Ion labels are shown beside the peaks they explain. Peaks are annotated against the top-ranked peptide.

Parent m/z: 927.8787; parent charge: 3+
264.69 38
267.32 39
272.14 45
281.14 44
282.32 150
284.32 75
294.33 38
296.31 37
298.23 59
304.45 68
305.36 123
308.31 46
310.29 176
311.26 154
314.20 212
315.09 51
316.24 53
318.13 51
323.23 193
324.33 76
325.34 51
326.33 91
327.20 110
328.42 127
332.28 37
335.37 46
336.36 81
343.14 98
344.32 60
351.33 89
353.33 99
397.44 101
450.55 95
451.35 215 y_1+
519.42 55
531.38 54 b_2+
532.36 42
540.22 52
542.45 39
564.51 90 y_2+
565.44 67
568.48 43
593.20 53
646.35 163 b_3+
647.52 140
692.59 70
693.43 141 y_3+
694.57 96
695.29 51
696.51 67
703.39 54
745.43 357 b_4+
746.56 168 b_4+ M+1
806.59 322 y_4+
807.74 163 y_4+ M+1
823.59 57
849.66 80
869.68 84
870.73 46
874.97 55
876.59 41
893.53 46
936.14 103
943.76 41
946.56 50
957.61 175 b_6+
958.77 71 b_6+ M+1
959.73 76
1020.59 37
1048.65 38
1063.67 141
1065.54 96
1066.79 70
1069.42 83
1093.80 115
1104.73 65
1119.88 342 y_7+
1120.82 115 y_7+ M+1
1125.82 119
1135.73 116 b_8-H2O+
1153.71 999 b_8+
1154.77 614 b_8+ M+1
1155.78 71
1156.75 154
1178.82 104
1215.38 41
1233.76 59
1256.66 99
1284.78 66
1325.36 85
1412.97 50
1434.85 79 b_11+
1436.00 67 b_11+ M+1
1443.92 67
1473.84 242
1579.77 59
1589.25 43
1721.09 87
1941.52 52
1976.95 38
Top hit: [iTRAQ8plex]-LIDVPDPVPALDLGQQLEIK[iTRAQ8plex] (almost certain, 99%)
Theoretical neutral mass: 2780.6149 Da; Error: -0.2 ppm; Backbone bonds with an ion: 11 of 19; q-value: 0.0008; Neutral mass: 2780.614 Da

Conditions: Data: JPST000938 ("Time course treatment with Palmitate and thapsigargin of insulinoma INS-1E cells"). Sample: Rattus rattus. Sample conditions: material: INS-1E insulinoma cells; strain: INS-1E. Enzyme: trypsin. The spectra come from LTQ Orbitrap Velos, and fragmentation was by CID. Fragment m/z values are accurate only to about 0.5.